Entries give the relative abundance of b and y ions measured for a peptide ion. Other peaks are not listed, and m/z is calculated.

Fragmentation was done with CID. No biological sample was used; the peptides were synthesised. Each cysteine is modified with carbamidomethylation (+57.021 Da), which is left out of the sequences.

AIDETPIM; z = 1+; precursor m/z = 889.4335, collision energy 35
#1 263.142,1 = y2
#2 300.155,3 = b3
#3 360.195,100 = y3
#4 429.198,4 = b4
#5 461.243,24 = y4
#6 530.246,89 = b5
#7 590.285,3 = y5
#8 627.298,15 = b6
#9 705.312,9 = y6
#10 740.383,94 = b7

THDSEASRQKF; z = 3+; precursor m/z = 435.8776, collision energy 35
#1 166.086,15 = y1
#2 177.574,3 = b3++
#3 221.090,6 = b4++
#4 239.114,37 = b2
#5 285.611,2 = b5++
#6 294.181,2 = y2
#7 321.130,1 = b6++
#8 333.190,1 = y5++
#9 354.141,10 = b3
#10 368.709,31 = y6++
#11 422.240,1 = y3
#12 441.173,1 = b4
#13 442.696,3 = b8++
#14 476.746,23 = y8++
#15 506.726,5 = b9++
#16 534.259,100 = y9++
#17 570.215,15 = b5
#18 570.773,55 = b10++
#19 578.341,2 = y4
#20 602.789,8 = y10++
#21 641.253,3 = b6
#22 665.373,3 = y5
#23 736.410,2 = y6
#24 884.386,1 = b8

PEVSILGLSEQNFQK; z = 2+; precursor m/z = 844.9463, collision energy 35
#1 275.171,1 = y2
#2 326.171,14 = b3
#3 413.203,4 = b4
#4 422.240,4 = y3
#5 526.287,8 = b5
#6 536.283,9 = y4
#7 639.371,20 = b6
#8 664.341,11 = y5
#9 696.393,6 = b7
#10 731.899,2 = y13++
#11 793.384,20 = y6
#12 809.477,18 = b8
#13 880.416,61 = y7
#14 896.509,6 = b9
#15 993.500,20 = y8
#16 1025.551,4 = b10
#17 1050.521,100 = y9
#18 1153.610,8 = b11
#19 1163.605,56 = y10
#20 1267.653,4 = b12
#21 1276.690,8 = y11
#22 1363.722,13 = y12
#23 1414.721,5 = b13
#24 1462.790,5 = y13
#25 1542.780,6 = b14

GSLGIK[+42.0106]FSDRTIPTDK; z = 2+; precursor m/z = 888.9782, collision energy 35
#1 262.140,2 = y2
#2 315.166,2 = b4
#3 363.187,3 = y3
#4 428.250,1 = b5
#5 460.240,51 = y4
#6 573.324,3 = y5
#7 598.356,2 = b6
#8 602.820,1 = b11++
#9 674.372,2 = y6
#10 675.357,5 = y11++
#11 731.899,2 = y12++
#12 745.424,2 = b7
#13 758.412,2 = b14++
#14 760.409,9 = y13++
#15 815.925,3 = b15++
#16 816.951,5 = y14++
#17 830.473,23 = y7
#18 832.456,3 = b8
#19 860.467,2 = y15++
#20 945.500,4 = y8
#21 947.483,8 = b9
#22 1032.532,7 = y9
#23 1103.584,2 = b10
#24 1179.600,11 = y10
#25 1204.632,7 = b11
#26 1317.716,100 = b12
#27 1349.706,7 = y11
#28 1515.817,2 = b14
#29 1630.844,5 = b15
#30 1632.896,2 = y14

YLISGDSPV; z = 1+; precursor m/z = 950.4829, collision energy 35
#1 277.155,2 = b2
#2 302.171,2 = y3
#3 390.239,4 = b3
#4 474.219,7 = y5
#5 477.271,10 = b4
#6 534.292,4 = b5
#7 561.251,48 = y6
#8 649.319,24 = b6
#9 674.336,20 = y7
#10 736.351,100 = b7
#11 833.404,7 = b8

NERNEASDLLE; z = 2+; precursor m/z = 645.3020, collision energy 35
#1 244.093,1 = b2
#2 261.145,8 = y2
#3 374.229,2 = y3
#4 400.194,1 = b3
#5 458.691,4 = b8++
#6 489.255,2 = y4
#7 514.237,4 = b4
#8 515.233,51 = b9++
#9 571.775,100 = b10++
#10 576.288,4 = y5
#11 588.281,2 = y10++
#12 714.317,8 = b6
#13 801.349,6 = b7
#14 916.375,9 = b8
#15 1029.460,35 = b9
#16 1046.511,3 = y9
#17 1142.544,6 = b10

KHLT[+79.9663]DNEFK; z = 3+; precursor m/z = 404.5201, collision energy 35
#1 147.113,10 = y1
#2 190.126,2 = b3++
#3 266.161,10 = b2
#4 269.137,5 = y4++
#5 280.633,21 = b4++
#6 294.181,100 = y2
#7 326.650,4 = y5++
#8 338.147,30 = b5++
#9 379.245,25 = b3
#10 395.168,40 = b6++
#11 417.157,2 = y6++
#12 423.224,10 = y3
#13 459.689,80 = b7++
#14 473.700,19 = y7++
#15 533.224,13 = b8++
#16 537.267,25 = y4
#17 542.229,6 = y8++
#18 560.259,5 = b4
#19 652.294,12 = y5
#20 675.286,4 = b5
#21 789.329,3 = b6
#22 918.372,4 = b7